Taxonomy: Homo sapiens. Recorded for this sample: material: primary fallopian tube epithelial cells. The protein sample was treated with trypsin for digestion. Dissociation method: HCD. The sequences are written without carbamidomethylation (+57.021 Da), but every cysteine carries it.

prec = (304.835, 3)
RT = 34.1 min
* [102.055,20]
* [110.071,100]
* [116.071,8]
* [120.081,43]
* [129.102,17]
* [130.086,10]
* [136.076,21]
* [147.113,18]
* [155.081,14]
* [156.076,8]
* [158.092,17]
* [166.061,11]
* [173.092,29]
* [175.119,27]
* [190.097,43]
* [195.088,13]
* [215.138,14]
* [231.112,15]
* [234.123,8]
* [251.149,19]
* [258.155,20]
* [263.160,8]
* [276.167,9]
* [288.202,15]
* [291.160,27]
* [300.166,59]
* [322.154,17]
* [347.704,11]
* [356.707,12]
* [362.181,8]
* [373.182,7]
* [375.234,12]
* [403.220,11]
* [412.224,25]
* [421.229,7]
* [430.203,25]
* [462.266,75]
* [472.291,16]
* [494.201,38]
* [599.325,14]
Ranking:
  AELHSVTR (confidence 0.99)
Explained intensity: 55% | Protein match: Ciliary rootlet coiled-coil protein 2 (CROCC2, H7BZ55) | Precursor neutral mass: 911.483 Da
Identified fragments: 110.071 H immonium, 462.266 y4, 300.166 y5^2+, 173.092 a2, 175.119 y1, 291.160 y5-H2O^2+, 412.224 y7-H2O^2+, 102.055 E immonium, 258.155 y2-H2O, 251.149 int. LH, 158.092 y1-NH3, 599.325 y5, 356.707 y6^2+, 375.234 y3, 347.704 y6-H2O^2+, 276.167 y2, 421.229 y7^2+